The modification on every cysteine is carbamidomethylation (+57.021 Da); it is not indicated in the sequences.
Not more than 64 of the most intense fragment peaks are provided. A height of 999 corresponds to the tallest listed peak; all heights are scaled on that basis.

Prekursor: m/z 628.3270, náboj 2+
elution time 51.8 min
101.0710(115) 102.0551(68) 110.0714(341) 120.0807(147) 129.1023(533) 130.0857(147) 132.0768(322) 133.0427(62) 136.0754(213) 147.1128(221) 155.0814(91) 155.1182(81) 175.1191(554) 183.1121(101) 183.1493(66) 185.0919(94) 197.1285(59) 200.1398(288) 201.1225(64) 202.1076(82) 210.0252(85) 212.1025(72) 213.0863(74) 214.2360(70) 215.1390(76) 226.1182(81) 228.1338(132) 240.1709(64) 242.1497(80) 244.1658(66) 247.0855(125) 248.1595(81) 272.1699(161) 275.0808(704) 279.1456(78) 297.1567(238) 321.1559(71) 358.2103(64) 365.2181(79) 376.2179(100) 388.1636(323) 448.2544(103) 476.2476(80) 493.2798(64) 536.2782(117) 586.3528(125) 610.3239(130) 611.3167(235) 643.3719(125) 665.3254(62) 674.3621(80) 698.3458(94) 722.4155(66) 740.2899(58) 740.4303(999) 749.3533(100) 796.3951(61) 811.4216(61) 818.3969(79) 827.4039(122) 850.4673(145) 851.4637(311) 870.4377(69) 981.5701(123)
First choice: NCIQPGPIQTK (prob. 0.99)
Calculated mass: 1254.6391 Da | Precursor error: +0.3 ppm | Bonds covered: 8 of 10 | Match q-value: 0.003 | Protein: 2,4-dienoyl-CoA reductase, mitochondrial (DPMN_170479, A0A9D4DZC3) | Position in protein: 186-196
Peak assignments: 147.1128 y1+ +K; 248.1595 y2+ +T; 376.2179 y3+ +Q; 586.3528 y5+ +PI; 643.3719 y6+ +G; 740.4303 y7+ +P; 981.5701 y9+ +IQ; 275.0808 b2+ +NC; 388.1636 b3+ +I; 129.1023 y1-H2O+; 130.0857 y1-NH3+; 358.2103 y3-H2O+; 722.4155 y7-H2O+; 850.4673 y8-H2O+; 851.4637 y8-NH3+; 247.0855 a2+; 365.2181 PGPI internal; 101.0710 immonium Q; 133.0427 immonium C(cam)

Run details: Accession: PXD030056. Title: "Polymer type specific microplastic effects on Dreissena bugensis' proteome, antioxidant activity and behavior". The sample comes from Dreissena rostriformis bugensis. Quagga mussels (Dreissena bugensis) were exposed for nine days to microplastic particles of polyamide, polyethylene terephthalate, polystyrene or polylactic acid, or to ground mussel shell as a natural particle control. Behaviour, antioxidant enzyme activity and the digestive gland proteome were compared between exposure groups. Sample conditions: material: digestive gland. Enzyme used for proteolysis: trypsin. The data come from Q Exactive HF-X.